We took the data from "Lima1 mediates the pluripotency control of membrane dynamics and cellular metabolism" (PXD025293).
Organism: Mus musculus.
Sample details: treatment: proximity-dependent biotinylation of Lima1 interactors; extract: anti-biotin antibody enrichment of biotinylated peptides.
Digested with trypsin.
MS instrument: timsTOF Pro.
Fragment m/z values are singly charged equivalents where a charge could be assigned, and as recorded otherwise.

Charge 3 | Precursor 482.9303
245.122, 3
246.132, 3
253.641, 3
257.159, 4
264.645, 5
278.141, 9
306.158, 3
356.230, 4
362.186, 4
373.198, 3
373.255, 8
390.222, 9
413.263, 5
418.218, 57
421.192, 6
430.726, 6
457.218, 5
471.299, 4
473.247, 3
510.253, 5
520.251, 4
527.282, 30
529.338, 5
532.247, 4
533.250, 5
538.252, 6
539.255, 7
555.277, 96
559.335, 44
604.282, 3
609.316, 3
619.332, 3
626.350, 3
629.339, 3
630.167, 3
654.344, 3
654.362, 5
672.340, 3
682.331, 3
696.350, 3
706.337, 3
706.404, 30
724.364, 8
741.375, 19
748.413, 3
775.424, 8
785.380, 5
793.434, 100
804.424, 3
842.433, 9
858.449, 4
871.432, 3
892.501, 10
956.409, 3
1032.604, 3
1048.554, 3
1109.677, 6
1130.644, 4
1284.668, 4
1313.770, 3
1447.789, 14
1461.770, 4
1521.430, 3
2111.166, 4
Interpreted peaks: 257.159 -> y2-17; 278.141 -> b4^2; 356.230 -> y3-17; 362.186 -> b6-18^2; 373.255 -> y3; 390.222 -> a3; 418.218 -> b3; 520.251 -> internal VSFW; 527.282 -> a4; 538.252 -> b4-17; 555.277 -> b4; 559.335 -> y4; 626.350 -> a5; 654.344 -> b5; 706.404 -> y5; 741.375 -> b6; 775.424 -> y6-18; 793.434 -> y6; 892.501 -> y7
Peptide: RFNHVSFWVVR
Conf.: 99%
Modified residues: none | Theoretical neutral mass: 1445.7680 Da | Mass error: +0.7 ppm | Intensity explained: 70% | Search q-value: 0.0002 | Protein match: Ras-specific guanine nucleotide-releasing factor RalGPS2 (Ralgps2, Q9ERD6) | Organism: Mus musculus | Neutral mass: 1445.769 Da | Order taken from the database: R1-N3, V9-R11